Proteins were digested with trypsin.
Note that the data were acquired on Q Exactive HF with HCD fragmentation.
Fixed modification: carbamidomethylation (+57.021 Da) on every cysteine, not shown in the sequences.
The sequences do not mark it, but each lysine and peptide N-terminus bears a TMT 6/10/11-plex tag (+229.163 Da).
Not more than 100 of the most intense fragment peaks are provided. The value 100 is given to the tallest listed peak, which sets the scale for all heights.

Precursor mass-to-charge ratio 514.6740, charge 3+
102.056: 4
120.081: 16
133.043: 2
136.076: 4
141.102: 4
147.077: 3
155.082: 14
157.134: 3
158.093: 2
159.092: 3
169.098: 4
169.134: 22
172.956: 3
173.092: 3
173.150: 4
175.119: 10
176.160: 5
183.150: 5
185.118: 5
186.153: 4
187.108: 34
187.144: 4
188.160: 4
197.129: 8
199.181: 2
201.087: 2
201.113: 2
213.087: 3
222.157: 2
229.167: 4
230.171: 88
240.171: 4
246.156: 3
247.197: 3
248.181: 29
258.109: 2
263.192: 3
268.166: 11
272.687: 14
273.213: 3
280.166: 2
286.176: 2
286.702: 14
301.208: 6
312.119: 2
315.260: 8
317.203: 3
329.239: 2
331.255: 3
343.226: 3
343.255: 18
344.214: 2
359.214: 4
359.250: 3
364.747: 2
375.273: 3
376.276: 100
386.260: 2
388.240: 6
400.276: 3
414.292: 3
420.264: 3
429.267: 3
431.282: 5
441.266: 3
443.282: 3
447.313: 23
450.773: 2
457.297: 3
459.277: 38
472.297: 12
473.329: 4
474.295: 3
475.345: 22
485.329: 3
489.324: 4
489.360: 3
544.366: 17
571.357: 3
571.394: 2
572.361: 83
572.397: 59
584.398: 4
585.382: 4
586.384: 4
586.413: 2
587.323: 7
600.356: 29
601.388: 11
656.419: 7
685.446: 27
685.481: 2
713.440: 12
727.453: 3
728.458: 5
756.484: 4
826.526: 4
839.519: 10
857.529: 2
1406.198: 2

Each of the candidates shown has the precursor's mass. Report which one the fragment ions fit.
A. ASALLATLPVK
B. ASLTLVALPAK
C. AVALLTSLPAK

A fits best. Matched b and y ions by option: 12 for A, 7 for B and 7 for C.

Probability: 0.99
Peak annotations: 230.171 -> whole tag | 268.166 -> int. LAT-H2O | 273.213 -> a1 | 286.176 -> int. LAT | 286.702 -> y3++ | 301.208 -> b1 | 359.250 -> y1-NH3 | 376.276 -> y1 | 388.240 -> b2 | 431.282 -> a3 | 441.266 -> b3-H2O | 459.277 -> b3 | 475.345 -> y2 | 544.366 -> a4 | 572.361 -> b4 | 572.397 -> y3 | 685.446 -> b5 | 685.481 -> y4 | 756.484 -> b6 | 839.519 -> b7-H2O | 857.529 -> b7